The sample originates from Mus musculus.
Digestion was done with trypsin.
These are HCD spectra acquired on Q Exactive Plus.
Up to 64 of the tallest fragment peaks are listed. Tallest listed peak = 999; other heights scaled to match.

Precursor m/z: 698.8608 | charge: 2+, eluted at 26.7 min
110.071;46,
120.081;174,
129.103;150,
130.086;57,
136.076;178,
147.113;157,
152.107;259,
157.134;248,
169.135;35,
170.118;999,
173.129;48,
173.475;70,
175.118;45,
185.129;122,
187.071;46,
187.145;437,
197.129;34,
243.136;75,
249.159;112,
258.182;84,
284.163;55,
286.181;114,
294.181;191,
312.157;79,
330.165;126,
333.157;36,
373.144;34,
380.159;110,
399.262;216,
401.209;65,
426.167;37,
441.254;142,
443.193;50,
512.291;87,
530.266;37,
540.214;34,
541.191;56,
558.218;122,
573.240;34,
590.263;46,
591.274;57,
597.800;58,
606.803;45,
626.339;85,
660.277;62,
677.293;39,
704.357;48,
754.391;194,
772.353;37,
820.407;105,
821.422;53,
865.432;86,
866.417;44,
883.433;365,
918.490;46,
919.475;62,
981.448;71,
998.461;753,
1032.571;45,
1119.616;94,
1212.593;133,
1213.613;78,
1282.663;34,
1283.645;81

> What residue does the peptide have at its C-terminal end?
It is lysine (K).

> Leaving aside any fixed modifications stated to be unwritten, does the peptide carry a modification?
Yes, it is modified: hydroxyisobutyrylation on K3.

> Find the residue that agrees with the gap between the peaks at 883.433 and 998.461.
Between the peaks lies a gap of 115.028, matching aspartate (D), for which the residue mass is 115.027.

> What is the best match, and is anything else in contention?
IAK[hydroxyisobutyryl]DEGANAFFK
Est. probability: 0.90

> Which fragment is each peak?
immonium F 120.081
y1-H2O 129.103
y1-NH3 130.086
y1 147.113
a2 157.134
b2 185.129
internal EG 187.071
y2 294.181
internal K[hydroxyisobutyryl]D 330.165
internal NAF 333.157
b3 399.262
y3 441.254
y4 512.291
y10-H2O++ 597.800
y10++ 606.803
y5 626.339
y7 754.391
y8-H2O 865.432
y8-NH3 866.417
y8 883.433
y9-NH3 981.448
y9 998.461
y10 1212.593
y11 1283.645

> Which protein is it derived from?
ADP/ATP translocase 1 (Slc25a4, P48962), residues 261 to 272.

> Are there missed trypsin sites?
No site was missed.

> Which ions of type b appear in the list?
b2 and b3.

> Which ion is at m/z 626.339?
Assignment for m/z 626.339: y5, i.e. the last 5 residues (NAFFK), charge 1+.